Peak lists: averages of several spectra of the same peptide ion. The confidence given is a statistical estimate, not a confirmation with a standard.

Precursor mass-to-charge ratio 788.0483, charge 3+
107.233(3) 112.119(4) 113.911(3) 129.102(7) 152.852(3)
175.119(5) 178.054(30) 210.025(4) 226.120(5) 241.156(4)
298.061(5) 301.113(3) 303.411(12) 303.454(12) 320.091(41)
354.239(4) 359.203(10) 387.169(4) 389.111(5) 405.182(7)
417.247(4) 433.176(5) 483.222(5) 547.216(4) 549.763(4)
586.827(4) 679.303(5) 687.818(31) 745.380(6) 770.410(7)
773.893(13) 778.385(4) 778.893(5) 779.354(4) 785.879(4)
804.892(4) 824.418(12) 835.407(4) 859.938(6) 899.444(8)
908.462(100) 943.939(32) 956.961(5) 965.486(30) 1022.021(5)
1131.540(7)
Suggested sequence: GDM[Oxidation]INPATGSDDLGGTRASIGNVK
Match confidence: 90%
Formula: C95H160N30O38S; Monoisotopic mass: 2361.1231 Da; Share of listed intensity explained: 51%; Order taken from the database: G1-M3, S10-I20, G21-K24
Fragment ions:
908.462 → y19++
320.091 → b3
965.486 → y20++
773.893 → y16++
824.418 → y17++
129.102 → y1-H2O
405.182 → a4
745.380 → y15++
859.938 → y18++
433.176 → b4
1022.021 → y21++
956.961 → y20-NH3++
483.222 → b5-CH4SO
417.247 → y4
547.216 → b5

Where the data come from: Biological source: Escherichia coli. Which fragmentation method? HCD.